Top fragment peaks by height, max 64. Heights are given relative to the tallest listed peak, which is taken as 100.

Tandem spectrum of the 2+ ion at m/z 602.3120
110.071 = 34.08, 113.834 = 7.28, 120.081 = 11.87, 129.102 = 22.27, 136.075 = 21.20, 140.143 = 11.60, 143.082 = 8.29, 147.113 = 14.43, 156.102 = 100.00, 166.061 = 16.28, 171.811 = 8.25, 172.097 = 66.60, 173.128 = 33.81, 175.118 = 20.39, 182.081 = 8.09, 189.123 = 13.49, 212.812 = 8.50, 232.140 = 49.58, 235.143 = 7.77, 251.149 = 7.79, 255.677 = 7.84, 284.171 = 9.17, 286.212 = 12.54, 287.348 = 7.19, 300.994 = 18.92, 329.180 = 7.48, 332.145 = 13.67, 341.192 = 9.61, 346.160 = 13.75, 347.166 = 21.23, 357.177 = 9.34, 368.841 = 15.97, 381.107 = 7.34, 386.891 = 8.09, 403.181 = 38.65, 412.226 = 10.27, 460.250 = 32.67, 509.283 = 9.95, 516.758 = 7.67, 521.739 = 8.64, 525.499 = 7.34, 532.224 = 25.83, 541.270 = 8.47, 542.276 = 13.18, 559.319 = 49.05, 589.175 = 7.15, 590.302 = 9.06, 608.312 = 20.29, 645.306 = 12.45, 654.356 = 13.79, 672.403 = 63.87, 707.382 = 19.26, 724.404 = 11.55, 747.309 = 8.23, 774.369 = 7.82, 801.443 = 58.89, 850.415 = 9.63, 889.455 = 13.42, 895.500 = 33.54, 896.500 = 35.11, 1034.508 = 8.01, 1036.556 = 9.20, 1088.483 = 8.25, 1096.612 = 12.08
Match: SDK(+72.02)EIVIDGR
Estimated confidence: fairly high, 90%
Calculated mass: 1202.6143 Da
Matched intensity: 31%
Source protein: Large ribosomal subunit protein uL13 (KUF71_014859, A0AAE1I3S3)
Residues the ladder does not order: S1-K3
Assigned peaks: 175.12 y1; 232.14 y2; 347.17 y3; 460.25 y4; 559.32 y5; 672.40 y6; 801.44 y7; 403.18 b3; 532.22 b4; 645.31 b5

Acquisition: The specimen is from Frankliniella sp. BIOUG14947-G11. Sample conditions: material: whole insect; extract: anti-lactyllysine immunoaffinity enrichment. Peptides were produced with trypsin as the protease. Acquired on Q Exactive HF with HCD.